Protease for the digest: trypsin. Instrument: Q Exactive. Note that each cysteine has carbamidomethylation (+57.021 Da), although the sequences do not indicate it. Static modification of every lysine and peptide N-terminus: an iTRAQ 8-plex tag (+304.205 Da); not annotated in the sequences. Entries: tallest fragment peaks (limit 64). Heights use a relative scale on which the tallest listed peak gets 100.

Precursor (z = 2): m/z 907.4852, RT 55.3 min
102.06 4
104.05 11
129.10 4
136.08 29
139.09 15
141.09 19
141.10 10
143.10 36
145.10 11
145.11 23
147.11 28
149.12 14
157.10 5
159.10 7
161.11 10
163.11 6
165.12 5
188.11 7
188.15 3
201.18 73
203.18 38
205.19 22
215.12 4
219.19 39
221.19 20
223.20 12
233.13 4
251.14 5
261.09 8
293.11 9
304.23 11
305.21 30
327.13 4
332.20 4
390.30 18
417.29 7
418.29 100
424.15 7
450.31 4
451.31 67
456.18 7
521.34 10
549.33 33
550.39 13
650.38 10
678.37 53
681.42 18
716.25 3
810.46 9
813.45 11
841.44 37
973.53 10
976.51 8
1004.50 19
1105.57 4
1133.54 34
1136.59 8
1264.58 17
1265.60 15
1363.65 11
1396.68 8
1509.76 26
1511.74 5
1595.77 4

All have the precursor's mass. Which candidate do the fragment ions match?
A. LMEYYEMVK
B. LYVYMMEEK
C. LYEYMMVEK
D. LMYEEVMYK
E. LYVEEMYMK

LMEYYEMVK, candidate A. Matched fragment ions of the b and y series: 14 for A, 5 for B, 6 for C, 7 for D and 4 for E.

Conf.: 99%
Interpreted peaks: y1+ (451.31), y3+ (681.42), y4+ (810.46), y5+ (973.53), y6+ (1136.59), y8+ (1396.68), b1+ (418.29), b2+ (549.33), b3+ (678.37), b4+ (841.44), b5+ (1004.50), b6+ (1133.54), b7+ (1264.58), b8+ (1363.65), a1+ (390.30), a2+ (521.34), a3+ (650.38), a4+ (813.45), a5+ (976.51), internal ME (261.09), internal EY (293.11), internal YY (327.13), internal MEY (424.15), internal EYY (456.18), Imm-E (102.06), Imm-M (104.05), Imm-Y (136.08), cleaved tag (305.21)